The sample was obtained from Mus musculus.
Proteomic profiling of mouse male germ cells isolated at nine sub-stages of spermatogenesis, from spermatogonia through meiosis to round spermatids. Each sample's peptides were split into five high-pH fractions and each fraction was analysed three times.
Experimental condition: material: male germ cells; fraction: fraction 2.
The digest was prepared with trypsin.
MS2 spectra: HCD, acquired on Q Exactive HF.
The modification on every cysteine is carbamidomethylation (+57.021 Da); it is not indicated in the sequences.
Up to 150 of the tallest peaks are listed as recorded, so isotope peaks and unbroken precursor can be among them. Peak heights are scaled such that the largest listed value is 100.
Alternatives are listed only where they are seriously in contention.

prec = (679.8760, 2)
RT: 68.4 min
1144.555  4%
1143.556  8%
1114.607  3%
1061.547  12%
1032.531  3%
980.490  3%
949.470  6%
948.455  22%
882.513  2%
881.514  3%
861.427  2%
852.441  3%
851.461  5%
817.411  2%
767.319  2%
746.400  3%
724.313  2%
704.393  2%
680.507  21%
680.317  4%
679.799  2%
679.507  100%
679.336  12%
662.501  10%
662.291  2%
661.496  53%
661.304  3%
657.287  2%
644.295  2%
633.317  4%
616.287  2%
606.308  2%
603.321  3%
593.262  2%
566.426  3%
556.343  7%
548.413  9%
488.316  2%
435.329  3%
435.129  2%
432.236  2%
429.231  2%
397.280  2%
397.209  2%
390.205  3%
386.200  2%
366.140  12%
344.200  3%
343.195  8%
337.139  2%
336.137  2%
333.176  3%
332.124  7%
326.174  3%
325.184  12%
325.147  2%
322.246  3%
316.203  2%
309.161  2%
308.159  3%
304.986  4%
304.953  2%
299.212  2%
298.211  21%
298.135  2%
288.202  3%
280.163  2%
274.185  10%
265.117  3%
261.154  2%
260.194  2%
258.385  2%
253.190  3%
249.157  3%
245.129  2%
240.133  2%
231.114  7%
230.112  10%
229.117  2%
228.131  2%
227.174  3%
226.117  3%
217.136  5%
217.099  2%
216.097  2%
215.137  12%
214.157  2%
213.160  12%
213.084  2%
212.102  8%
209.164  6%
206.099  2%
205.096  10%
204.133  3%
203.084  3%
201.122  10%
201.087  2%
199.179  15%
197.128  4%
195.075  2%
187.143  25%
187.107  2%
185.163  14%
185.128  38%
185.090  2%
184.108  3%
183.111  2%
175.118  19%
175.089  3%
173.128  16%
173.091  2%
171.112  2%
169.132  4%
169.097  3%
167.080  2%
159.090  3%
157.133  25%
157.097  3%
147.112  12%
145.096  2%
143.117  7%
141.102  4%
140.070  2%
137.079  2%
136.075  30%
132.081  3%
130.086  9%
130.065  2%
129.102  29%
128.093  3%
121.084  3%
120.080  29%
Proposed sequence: ALLISDLSNVEGK - near certain
Formula: C59H103N15O21
Precursor error: -5.8 ppm
Protein match: Nardilysin (Nrdc, Q8BHG1)
Neutral mass: 1357.737 Da
Cleavage: one end was not made by the enzyme
Stretches of unproven order: A1-L2, S8-V10
Matched peaks: 147.112: y1, 204.133: y2, 333.176: y3, 633.317: y6, 746.400: y7, 861.427: y8, 948.455: y9, 1061.547: y10, 185.128: b2, 298.211: b3, 129.102: y1-H2O, 130.086: y1-NH3, 187.107: y2-NH3, 616.287: y6-NH3, 308.159: y6-H2O++, 157.133: a2, 429.231: int LISD, 299.212: b3 iso1